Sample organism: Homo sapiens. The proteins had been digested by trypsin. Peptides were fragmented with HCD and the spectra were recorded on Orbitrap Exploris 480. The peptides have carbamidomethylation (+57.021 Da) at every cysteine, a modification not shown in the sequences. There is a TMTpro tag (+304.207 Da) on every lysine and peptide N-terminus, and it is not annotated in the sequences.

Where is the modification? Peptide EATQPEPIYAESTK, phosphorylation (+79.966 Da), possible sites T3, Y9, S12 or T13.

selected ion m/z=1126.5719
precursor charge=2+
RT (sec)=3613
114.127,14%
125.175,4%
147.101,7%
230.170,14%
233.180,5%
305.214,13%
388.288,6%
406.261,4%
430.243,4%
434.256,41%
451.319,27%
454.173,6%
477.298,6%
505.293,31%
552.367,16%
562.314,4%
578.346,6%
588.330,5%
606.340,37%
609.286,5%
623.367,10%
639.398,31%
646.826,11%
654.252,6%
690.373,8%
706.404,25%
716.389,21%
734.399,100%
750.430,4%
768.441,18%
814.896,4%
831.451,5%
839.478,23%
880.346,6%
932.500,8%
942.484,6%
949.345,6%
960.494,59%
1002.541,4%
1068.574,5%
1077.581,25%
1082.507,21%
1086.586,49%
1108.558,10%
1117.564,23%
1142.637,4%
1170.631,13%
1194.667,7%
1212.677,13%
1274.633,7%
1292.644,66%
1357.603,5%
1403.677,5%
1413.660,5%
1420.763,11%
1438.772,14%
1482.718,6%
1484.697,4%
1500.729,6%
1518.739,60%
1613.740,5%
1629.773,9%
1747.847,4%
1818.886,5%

Y9 accounts for y(3) at 639.398, y(4) at 768.441 and y(5) at 839.478, which S12 cannot do. y(3) at 639.398, y(4) at 768.441 and y(5) at 839.478 can be explained by Y9 but not by T13. b(4) at 734.399, y(8) at 1292.644 and y(10) at 1518.739 will fit Y9 but will not fit T3. The modification sits at Y9, so the peptide is EATQPEPIY[Phospho]AESTK.

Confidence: 99%
Matched peaks:
b(4) 734.399
y(8) 1292.644
y(10) 1518.739
b(6) 960.494
b(1) 434.256
b(3) 606.340
y(3) 639.398
b(2) 505.293
y(1) 451.319
precursor-H3PO4++ 1077.581
a(4) 706.404
y(5) 839.478
precursor-H2O++ 1117.564
b(4)-H2O 716.389
y(6) 1082.507
y(4) 768.441
y(2) 552.367
whole tag 305.214
b(8) 1170.631
y(8)++ 646.826
y(11)-NH3 1629.773
a(6) 932.500
y(8)-H2O 1274.633
a(3) 578.346
int. PIY[Phospho] 454.173
int. PIY[Phospho]AE 654.252
a(2) 477.298
y(10)-H2O 1500.729
b(6)-H2O 942.484
b(11) 1613.740
y(13) 1818.886
b(3)-H2O 588.330
y(9)-H2O 1403.677
b(5) 831.451
b(9) 1413.660
y(4)-H2O 750.430
y(12) 1747.847
a(8) 1142.637
b(10) 1484.697
a(1) 406.261
y(11)-H2O++ 814.896